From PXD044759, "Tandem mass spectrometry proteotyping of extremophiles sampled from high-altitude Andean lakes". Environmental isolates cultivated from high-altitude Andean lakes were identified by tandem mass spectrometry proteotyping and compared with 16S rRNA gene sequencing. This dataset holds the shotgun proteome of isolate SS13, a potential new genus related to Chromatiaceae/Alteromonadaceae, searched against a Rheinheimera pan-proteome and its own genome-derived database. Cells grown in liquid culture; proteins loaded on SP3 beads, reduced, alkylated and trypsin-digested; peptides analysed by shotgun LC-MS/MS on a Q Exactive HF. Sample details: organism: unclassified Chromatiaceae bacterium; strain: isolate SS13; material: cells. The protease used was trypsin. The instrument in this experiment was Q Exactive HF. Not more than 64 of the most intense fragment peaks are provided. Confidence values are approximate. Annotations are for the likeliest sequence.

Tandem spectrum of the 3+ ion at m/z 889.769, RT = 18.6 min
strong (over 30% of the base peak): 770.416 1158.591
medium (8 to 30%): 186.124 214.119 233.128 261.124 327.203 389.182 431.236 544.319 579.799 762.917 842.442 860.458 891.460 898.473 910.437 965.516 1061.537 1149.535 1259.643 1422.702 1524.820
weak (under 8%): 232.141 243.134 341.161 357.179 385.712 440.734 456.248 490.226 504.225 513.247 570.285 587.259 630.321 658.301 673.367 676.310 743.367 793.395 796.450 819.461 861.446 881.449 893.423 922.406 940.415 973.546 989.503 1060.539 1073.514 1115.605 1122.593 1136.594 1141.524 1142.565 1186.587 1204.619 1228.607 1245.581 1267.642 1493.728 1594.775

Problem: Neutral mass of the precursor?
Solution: 2666.285 Da, which is the difference m/z − 1.00728 multiplied by 3.

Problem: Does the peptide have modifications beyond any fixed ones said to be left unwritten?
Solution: No, there is none to report.

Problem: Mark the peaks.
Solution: 770.42 y7, 1158.59 y10, 186.12 a2, 389.18 internal PYQ, 214.12 b2, 1259.64 y11, 898.47 y8, 233.13 internal PY-CO, 1061.54 y9, 431.24 y4, 261.12 internal PY, 327.20 b3, 1422.70 y12, 544.32 y5, 579.80 y10(2+), 910.44 b8, 881.45 y8-NH3, 357.18 internal LEN, 570.29 b5, 440.73 y8-H2O(2+), 490.23 internal TPYQ, 673.37 y6, 630.32 y11(2+), 893.42 b8-NH3, 1245.58 b11, 456.25 b4, 341.16 internal PGW, 385.71 y7(2+), 676.31 internal PGWYTA, 1073.51 b9, 504.23 internal PGWY, 232.14 y2, 1493.73 y13, 243.13 internal LE, 1594.78 y14

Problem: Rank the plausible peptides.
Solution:
1. NVLENPGWYTAYTPYQPEIAQGR [confident]

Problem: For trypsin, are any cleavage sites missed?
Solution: Zero missed sites.

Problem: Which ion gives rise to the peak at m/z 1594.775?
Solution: The m/z 1594.775 peak is y14, meaning the last 14 residues (TAYTPYQPEIAQGR), charge 1+.

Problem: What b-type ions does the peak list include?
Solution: b2, b3, b4, b5, b8, b9 and b11.

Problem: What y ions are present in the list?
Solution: y2, y4, y5, y6, y7, y8, y9, y10, y11, y12, y13 and y14.